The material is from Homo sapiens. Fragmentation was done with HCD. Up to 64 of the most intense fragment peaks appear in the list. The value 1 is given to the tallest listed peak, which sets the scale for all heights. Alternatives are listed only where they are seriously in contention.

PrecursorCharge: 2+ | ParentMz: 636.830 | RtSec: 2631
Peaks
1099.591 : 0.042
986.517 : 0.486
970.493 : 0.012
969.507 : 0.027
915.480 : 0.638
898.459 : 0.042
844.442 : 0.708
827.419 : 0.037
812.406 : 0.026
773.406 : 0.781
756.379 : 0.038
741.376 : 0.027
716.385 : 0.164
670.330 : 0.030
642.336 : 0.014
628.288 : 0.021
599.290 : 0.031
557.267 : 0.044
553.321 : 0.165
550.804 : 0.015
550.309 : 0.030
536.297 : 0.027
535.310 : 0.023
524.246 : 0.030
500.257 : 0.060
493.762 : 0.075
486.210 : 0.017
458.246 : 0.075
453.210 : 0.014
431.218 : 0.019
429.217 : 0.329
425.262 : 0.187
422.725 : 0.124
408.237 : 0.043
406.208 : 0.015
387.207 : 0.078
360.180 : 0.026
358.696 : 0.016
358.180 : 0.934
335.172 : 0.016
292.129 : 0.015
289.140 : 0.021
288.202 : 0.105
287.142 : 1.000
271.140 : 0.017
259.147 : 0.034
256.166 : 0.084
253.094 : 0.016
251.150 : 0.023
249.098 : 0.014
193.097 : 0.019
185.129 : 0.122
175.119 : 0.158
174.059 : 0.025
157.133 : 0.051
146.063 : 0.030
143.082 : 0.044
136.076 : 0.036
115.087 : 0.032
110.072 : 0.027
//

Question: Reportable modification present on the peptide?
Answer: Yes, this peptide carries acetylation on the N-terminus.

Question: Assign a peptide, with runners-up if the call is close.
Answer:
1. [Acetyl]-MIAAAGYQHIR | 0.99

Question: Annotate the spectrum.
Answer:
y1+	175.119
y2+	288.202
y3+	425.262
y4+	553.321
y5+	716.385
y5++	358.696
y6+	773.406
y6++	387.207
y7+	844.442
y7++	422.725
y8+	915.480
y8++	458.246
y9+	986.517
y9++	493.762
y10++	550.309
b1+	174.059
b2+	287.142
b3+	358.180
b4+	429.217
b5+	500.257
y3-NH3+	408.237
y4-H2O+	535.310
y4-NH3+	536.297
y6-NH3+	756.379
y7-NH3+	827.419
y8-NH3+	898.459
a1+	146.063
a2+	259.147
internal AA-CO	115.087
internal AA	143.082
internal IA-CO	157.133
internal IA	185.129
internal HI	251.150
internal IAA	256.166
internal AAAG	271.140
internal YQ	292.129
internal GYQH	486.210
immonium H	110.072
immonium Y	136.076

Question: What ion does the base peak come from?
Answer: m/z 287.142, ion b2+, the first 2 residues (MI), charge 1+.